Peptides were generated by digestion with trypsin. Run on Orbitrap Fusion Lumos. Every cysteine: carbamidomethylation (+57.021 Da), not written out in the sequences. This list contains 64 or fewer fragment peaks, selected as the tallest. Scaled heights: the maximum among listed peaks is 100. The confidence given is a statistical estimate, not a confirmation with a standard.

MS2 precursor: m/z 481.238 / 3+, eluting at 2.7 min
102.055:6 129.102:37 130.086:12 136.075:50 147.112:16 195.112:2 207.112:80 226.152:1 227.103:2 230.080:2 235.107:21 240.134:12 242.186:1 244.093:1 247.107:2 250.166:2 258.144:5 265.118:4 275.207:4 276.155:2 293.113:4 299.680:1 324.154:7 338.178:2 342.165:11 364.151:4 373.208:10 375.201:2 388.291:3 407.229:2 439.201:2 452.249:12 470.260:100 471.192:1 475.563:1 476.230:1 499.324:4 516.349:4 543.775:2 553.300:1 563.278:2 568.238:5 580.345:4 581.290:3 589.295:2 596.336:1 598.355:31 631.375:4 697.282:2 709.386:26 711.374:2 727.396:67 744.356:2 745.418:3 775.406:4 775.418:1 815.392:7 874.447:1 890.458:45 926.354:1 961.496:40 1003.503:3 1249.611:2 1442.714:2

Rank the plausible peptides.
KYM[Oxidation]EENDQLKK
Confidence: very strong

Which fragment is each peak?
y1 = 147.112, y2 = 275.207, y3 = 388.291, y4 = 516.349, y5 = 631.375, y6 = 745.418, y8 = 1003.503, b3 = 439.201, b4 = 568.238, b5 = 697.282, b7 = 926.354, y1-H2O = 129.102, y1-NH3 = 130.086, y4-NH3 = 499.324, y4-NH3²⁺ = 250.166, b3-CH4SO = 375.201, parent-NH3³⁺ = 475.563, imm E = 102.055, imm Y = 136.075

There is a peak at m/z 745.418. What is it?
The ion at m/z 745.418 is y6, corresponding to the last 6 residues (NDQLKK), charge 1+.

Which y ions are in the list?
y1, y2, y3, y4, y5, y6 and y8.

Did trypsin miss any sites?
2, namely after K1 and K10.